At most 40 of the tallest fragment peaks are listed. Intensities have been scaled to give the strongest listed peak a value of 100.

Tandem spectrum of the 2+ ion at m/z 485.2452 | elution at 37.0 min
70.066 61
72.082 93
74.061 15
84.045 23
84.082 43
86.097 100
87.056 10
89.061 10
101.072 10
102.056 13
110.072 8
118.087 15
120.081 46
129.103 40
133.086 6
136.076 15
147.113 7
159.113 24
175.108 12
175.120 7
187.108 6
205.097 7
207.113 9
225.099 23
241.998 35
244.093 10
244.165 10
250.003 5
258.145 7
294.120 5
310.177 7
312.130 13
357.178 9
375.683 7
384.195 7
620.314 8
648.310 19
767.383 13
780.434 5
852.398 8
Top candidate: AYREQFGV, very likely
Modifications: none
Explained intensity: 35%
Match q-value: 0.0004
Measured neutral mass: 968.476 Da
Residues the ladder does not order: A1-Q5
Ion assignments:
Imm-V: 72.082
Imm-E-18: 84.045
Imm-Q: 101.072
Imm-E: 102.056
y(1): 118.087
Imm-F: 120.081
Imm-Y: 136.076
y(2): 175.108
a(2): 207.113
a(5): 620.314
b(5): 648.310
b(7): 852.398

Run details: For digestion, trypsin was used. MS instrument: Q Exactive HF | fragmentation: HCD.